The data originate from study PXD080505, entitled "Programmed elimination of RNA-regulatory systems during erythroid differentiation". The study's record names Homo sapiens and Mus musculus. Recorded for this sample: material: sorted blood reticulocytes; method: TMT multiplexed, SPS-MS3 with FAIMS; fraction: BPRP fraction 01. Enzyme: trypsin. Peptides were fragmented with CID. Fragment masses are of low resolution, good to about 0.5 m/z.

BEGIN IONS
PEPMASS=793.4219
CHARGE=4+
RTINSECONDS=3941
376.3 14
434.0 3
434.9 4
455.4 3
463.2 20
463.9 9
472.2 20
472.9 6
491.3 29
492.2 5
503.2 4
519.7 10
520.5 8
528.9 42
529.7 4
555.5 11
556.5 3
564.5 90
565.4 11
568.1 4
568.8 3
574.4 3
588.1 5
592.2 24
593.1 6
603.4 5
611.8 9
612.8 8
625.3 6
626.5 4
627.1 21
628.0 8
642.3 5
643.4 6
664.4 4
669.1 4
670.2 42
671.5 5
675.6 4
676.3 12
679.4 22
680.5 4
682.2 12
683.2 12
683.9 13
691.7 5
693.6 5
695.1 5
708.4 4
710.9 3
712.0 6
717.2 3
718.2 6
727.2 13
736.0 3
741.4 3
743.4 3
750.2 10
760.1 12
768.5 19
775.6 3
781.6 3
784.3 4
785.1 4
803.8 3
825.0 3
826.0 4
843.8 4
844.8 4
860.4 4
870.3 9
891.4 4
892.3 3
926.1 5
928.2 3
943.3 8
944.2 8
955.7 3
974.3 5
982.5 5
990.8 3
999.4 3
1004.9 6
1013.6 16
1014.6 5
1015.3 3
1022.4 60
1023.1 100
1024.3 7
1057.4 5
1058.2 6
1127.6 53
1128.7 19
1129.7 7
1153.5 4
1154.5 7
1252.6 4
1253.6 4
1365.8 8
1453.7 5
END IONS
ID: (+229.16)-DASPANTGLAPPPTADQYPSVVLSTDK(+229.16)
ID confidence: high
Chemical formula: C134[13C]8H226N32[15N]2O47
Backbone bonds with an ion: 8 of 26
Observed mass: 3169.658 Da
What each peak is:
564.5 → b(10)^2
1022.4 → y(17)^2
1127.6 → b(10)
528.9 → b(9)^2
491.3 → y(2)
592.2 → y(3)
679.4 → y(4)
472.2 → b(8)^2
1128.7 → b(10) iso1
768.5 → b(6)-NH3
1013.6 → y(17)-H2O^2
376.3 → y(1)
1058.2 → y(18)^2
593.1 → y(3) iso1
492.2 → y(2) iso1
680.5 → y(4) iso1
503.2 → b(3)
574.4 → y(3)-H2O